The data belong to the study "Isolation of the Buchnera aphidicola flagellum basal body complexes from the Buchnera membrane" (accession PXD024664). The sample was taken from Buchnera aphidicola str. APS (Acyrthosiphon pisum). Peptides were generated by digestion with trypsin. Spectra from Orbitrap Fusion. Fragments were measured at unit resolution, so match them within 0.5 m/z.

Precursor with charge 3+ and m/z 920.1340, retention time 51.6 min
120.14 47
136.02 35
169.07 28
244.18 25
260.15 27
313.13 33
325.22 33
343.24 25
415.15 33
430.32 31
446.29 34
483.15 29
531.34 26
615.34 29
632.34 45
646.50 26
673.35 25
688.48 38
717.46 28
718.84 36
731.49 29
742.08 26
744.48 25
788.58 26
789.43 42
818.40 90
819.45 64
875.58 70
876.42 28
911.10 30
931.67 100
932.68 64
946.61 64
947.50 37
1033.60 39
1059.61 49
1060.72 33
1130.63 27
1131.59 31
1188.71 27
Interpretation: IAQFEVFNQSYNEGSIISVSDGIIK
Match confidence: fairly high
Modified residues: none | Formula: C124H192N30O41 | Precursor mass error: -2.2 ppm | Bonds covered: 10 of 24 | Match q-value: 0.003 | Protein: ATP synthase subunit alpha (atpA, P57122) | Measured neutral mass: 2757.380 Da | Order taken from the database: I1-Q3, F4-V6, F7-E13, S15-I16, S20-D21, G22-I23, I24-K25
Peak labels: 120.14: imm(F); 136.02: imm(Y); 260.15: y2; 313.13: b3; 430.32: y4; 615.34: y6-NH3; 632.34: y6; 688.48: b6; 731.49: y7; 818.40: y8; 931.67: y9; 932.68: y9 13C; 1059.61: b9-H2O; 1060.72: b9-H2O 13C; 1131.59: y11; 1188.71: y12